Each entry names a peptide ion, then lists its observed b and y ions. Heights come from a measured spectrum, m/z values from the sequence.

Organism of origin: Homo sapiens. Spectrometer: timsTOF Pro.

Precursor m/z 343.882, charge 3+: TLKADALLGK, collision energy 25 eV
204.134	100	y2
317.218	65	y3
430.302	20	y4
529.298	30	b5
600.335	54	b6
616.366	63	y6
687.404	52	y7
713.419	39	b7

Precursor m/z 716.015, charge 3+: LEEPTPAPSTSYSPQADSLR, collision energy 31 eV
372.177	81	b3
375.235	99	y3
393.709	95	y7²⁺
490.262	45	y4
561.299	90	y5
570.277	68	b5
667.330	75	b6
689.358	90	y6
704.839	65	y13²⁺
738.367	37	b7
786.410	62	y7
788.884	87	y15²⁺
873.442	70	y8
887.934	25	y17²⁺
1023.499	100	b10
1110.531	69	b11

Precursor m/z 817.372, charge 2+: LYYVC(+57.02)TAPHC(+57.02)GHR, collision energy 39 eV
277.155	50	b2
369.199	80	y3
440.218	92	b3
529.230	58	y4
539.286	77	b4
666.289	56	y5
763.342	100	y6
834.379	59	y7
871.402	23	b7
935.426	62	y8
1095.457	97	y9
1105.514	51	b9
1357.589	73	y11

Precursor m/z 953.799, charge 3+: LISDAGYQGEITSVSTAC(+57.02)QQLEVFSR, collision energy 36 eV
262.151	37	y2
409.219	71	y3
429.234	24	b4
500.271	41	b5
503.769	20	y8²⁺
508.288	26	y4
557.293	22	b6
583.785	31	y9²⁺
619.303	3	y10²⁺
637.330	100	y5
669.827	19	y11²⁺
713.343	38	y12²⁺
720.356	11	b7
750.414	27	y6
762.877	14	y13²⁺
848.415	17	b8
856.917	24	y15²⁺
878.473	7	y7
905.436	21	b9
913.459	14	y16²⁺
977.981	25	y17²⁺
1006.491	15	y18²⁺
1006.532	38	y8
1034.479	14	b10
1070.521	17	y19²⁺
1147.563	15	b11
1166.562	38	y9
1180.563	25	y21²⁺
1237.599	19	y10
1248.611	21	b12
1338.647	7	y11
1425.679	11	y12
1434.711	21	b14
1521.743	15	b15

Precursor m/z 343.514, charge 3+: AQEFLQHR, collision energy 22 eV
312.178	100	y2
440.236	60	y3
553.320	41	y4
700.389	33	y5
829.432	47	y6

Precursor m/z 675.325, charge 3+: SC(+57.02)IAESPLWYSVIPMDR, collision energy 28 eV
432.191	55	b4
490.747	100	y8²⁺
518.239	32	y4
631.323	19	y5
648.266	23	b6
688.855	50	y11²⁺
730.392	58	y6
817.424	18	y7
980.487	21	y8

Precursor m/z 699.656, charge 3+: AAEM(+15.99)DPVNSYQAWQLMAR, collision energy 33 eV
246.156	46	y2
272.124	51	b3
377.197	44	y3
419.159	27	b4
490.281	44	y4
502.261	55	y8²⁺
534.186	100	b5
618.339	70	y5
631.239	42	b6
730.308	47	b7
804.419	99	y6
844.351	31	b8
875.456	67	y7
931.383	19	b9
1003.514	13	y8
1094.446	21	b10
1293.542	39	b12

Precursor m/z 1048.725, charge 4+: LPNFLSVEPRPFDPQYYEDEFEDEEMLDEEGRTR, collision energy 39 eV
211.144	71	b2
245.148	87	y4²⁺
374.191	100	y6²⁺
472.255	77	b4
489.289	84	y4
585.340	49	b5
747.374	18	y6
756.896	57	b13²⁺
804.844	40	y13²⁺
900.483	33	b8
942.899	9	y15²⁺
1146.466	71	y18²⁺
1154.550	35	b19²⁺
1340.553	33	y21²⁺

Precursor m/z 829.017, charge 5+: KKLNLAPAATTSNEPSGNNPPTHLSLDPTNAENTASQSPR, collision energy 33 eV
359.204	23	y3
373.693	100	y7²⁺
383.253	61	b7²⁺
484.324	55	b4
487.262	15	y4
504.814	72	b10²⁺
530.755	31	y10²⁺
555.338	71	b11²⁺
574.294	97	y5
598.854	62	b12²⁺
645.331	58	y6
655.875	50	b13²⁺
668.445	32	b6
686.826	50	y13²⁺
720.396	75	b14²⁺
746.379	18	y7
768.923	70	b15²⁺
840.949	21	b17²⁺
860.422	74	y8
989.465	45	y9
1060.502	34	y10
1439.785	29	b14

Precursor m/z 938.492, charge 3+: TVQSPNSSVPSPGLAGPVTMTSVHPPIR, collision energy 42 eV
329.182	62	b3
416.214	80	b4
482.309	57	y4
569.805	42	y10²⁺
619.367	78	y5
667.866	70	y12²⁺
696.377	85	y13²⁺
714.342	41	b7
718.436	57	y6
731.895	67	y14²⁺
801.374	36	b8
805.468	35	y7
865.475	73	y17²⁺
900.442	26	b9
906.516	49	y8
908.991	79	y18²⁺
957.517	89	y19²⁺
1037.556	43	y9
1050.567	100	y21²⁺
1094.083	47	y22²⁺
1138.604	30	y10
1181.580	68	b12
1199.631	71	y24²⁺
1243.147	45	y25²⁺
1334.725	47	y12

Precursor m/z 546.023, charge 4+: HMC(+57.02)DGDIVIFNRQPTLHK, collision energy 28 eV
269.107	26	b2
284.172	17	y2
358.610	48	b6²⁺
397.256	36	y3
415.152	35	b7²⁺
429.137	21	b3
544.164	39	b4
570.817	60	y9²⁺
595.356	23	y5
601.186	45	b5
627.359	100	y10²⁺
676.893	45	y11²⁺
716.213	47	b6
733.436	57	y12²⁺
790.949	27	y13²⁺
829.297	43	b7
928.365	20	b8
993.559	17	y8
1041.449	14	b9
1140.627	16	y9

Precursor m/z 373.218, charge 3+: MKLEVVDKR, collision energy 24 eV
303.214	100	y2
308.692	45	y5²⁺
373.214	33	y6²⁺
373.227	43	b3
418.241	66	y3
429.756	75	y7²⁺
493.803	35	y8²⁺
502.269	30	b4
517.309	38	y4
616.378	40	y5
745.420	57	y6
858.504	60	y7

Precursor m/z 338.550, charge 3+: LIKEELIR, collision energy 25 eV
288.203	36	y2
394.237	52	y6²⁺
401.287	51	y3
530.330	36	y4
613.356	22	b5
659.372	100	y5
787.467	44	y6